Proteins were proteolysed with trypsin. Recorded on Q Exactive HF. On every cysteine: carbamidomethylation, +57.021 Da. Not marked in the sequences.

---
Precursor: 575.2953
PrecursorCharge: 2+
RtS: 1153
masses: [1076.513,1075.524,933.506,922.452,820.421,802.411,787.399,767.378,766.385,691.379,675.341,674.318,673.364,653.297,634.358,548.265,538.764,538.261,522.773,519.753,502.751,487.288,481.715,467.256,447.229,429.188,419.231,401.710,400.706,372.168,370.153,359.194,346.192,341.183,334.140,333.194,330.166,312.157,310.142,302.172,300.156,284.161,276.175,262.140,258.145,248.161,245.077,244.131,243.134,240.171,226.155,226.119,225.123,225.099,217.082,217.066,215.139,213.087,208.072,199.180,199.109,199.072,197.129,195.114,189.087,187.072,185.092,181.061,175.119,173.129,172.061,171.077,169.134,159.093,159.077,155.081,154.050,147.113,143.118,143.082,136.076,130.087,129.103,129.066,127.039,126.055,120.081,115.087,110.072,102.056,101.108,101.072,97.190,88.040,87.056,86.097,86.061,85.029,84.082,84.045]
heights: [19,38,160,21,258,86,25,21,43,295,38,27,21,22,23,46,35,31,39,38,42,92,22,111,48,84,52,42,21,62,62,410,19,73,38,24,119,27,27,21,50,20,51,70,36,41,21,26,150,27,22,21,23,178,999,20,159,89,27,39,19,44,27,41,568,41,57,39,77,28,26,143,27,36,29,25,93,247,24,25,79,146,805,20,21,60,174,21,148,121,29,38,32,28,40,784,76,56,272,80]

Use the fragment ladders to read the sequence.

The precursor at m/z 575.2953, charge 2+, has a neutral mass of 1148.576 Da.

The y-ion series, read from the C-terminus, with a start of 19.018 (water plus a proton):
y1 147.113: +128.095 = K
y2 262.140: +115.027 = D
y3 359.194: +97.054 = P
y4 487.288: +128.094 = K
y5 634.358: +147.070 = F
y6 691.379: +57.021 = G
y7 820.421: +129.042 = E
y8 933.506: +113.085 = L/I
MH+ exceeds the last y ion by 216.08, corresponding to maybe D + T, or E + S; order not shown

b series, N-terminal end first, starting from the mass of a proton (1.007):
b2 217.082: +216.075 = maybe D + T, or E + S; order not shown
b3 330.166: +113.084 = L/I

From these steps alone: [216.075]LEGFKPDK. L stands for leucine or isoleucine, which have the same mass.

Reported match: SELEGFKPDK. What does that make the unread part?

SE weighs 216.075, for the gap of 216.075.
The peptide's calculated mass is 1148.571 Da.

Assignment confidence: 0.99
Peaks accounted for:
84.045: imm E-H2O
84.082: imm K-NH3
86.097: imm L/I
88.040: imm D
101.108: imm K
102.056: imm E
120.081: imm F
129.103: y1-H2O
130.087: y1-NH3
147.113: y1
159.077: int. EG-CO
185.092: int. PD-CO
187.072: int. EG
189.087: a2
199.072: b2-H2O
213.087: int. PD
215.139: int. EL-CO
217.082: b2
225.123: int. EL-H2O
226.155: int. KP
243.134: int. EL
244.131: y2-H2O
262.140: y2
300.156: int. LEG
302.172: a3
312.157: b3-H2O
330.166: b3
333.194: int. GFK
334.140: int. EGF
341.183: y3-H2O
346.192: y6++
359.194: y3
401.710: y7-H2O++
467.256: y8++
487.288: y4
522.773: y9-H2O++
634.358: y5
673.364: y6-H2O
691.379: y6
802.411: y7-H2O
820.421: y7
933.506: y8